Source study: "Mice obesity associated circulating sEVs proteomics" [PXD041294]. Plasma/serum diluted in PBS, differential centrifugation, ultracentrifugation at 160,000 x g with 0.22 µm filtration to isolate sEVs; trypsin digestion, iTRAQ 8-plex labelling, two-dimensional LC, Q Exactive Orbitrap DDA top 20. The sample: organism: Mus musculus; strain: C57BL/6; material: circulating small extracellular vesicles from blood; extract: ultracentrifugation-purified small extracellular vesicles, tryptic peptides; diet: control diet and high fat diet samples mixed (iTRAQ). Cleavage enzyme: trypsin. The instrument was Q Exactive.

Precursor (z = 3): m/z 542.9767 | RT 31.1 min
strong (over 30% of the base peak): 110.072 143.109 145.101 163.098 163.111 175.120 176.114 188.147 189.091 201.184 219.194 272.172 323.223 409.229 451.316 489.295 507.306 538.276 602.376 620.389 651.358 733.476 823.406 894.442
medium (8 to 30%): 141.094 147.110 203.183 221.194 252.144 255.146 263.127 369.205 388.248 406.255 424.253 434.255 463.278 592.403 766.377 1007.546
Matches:
1) [iTRAQ8plex]-TTLLAGDIEHPR (confidence 99%)
Mods: an iTRAQ 8-plex tag on the N-terminus | Formula: C64[13C]7H119N20[15N]O22 | Calculated monoisotopic mass: 1625.9044 Da | Mass error: +2.4 ppm | Matched intensity: 50% | Backbone bonds with an ion: 11 of 11 | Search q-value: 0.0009 | Stretches of unproven order: none
Peak annotations: immonium H = 110.072, y1 = 175.120, y2-NH3 = 255.146, y2 = 272.172, b1 = 406.255, y3 = 409.229, b2-H2O = 489.295, b2 = 507.306, y4 = 538.276, a3 = 592.403, b3-H2O = 602.376, b3 = 620.389, y5 = 651.358, b4 = 733.476, y6 = 766.377, y7 = 823.406, y8 = 894.442